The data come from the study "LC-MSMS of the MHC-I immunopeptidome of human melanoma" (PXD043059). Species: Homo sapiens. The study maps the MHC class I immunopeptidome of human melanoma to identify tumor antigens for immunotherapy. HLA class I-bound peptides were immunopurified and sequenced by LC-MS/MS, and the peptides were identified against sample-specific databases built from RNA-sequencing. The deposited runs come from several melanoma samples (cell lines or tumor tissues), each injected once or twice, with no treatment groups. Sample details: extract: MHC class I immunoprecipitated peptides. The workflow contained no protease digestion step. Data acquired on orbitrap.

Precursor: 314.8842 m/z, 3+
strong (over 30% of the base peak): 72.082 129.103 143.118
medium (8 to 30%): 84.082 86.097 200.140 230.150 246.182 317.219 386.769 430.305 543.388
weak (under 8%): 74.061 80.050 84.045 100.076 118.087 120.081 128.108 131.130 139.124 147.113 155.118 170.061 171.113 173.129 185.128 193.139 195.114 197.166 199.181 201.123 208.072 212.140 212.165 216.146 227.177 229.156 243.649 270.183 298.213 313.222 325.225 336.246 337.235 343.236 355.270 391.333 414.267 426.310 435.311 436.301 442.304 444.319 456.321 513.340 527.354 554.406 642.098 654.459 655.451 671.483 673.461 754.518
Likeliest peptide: AVTKIIAKV, secure, 99%
Mods: none
Explained intensity: 68%
Cleavages seen: 8 of 8
Taxon: Homo sapiens
Assigned peaks:
118.09: y_1+
246.18: y_2+
317.22: y_3+
430.31: y_4+
543.39: y_5+
671.48: y_6+
336.25: y_6++
386.77: y_7++
436.30: y_8++
171.11: b_2+
513.34: b_5+
100.08: y_1-H2O+
229.16: y_2-NH3+
654.46: y_6-NH3+
754.52: y_7-H2O+
143.12: a_2+
173.13: int(VT-CO)
185.13: int(IA)
199.18: int(II-CO)
200.14: int(AK)
201.12: int(VT)
212.14: int(TK-H2O)
227.18: int(II)
230.15: int(TK)
298.21: int(IIA)
313.22: int(IAK)
325.23: int(TKI-H2O)
343.24: int(TKI)
355.27: int(KII)
426.31: int(KIIA)
442.30: int(VTKI)
456.32: int(TKII)
72.08: imm(V)
74.06: imm(T)
84.08: imm(K-NH3)
86.10: imm(L/I)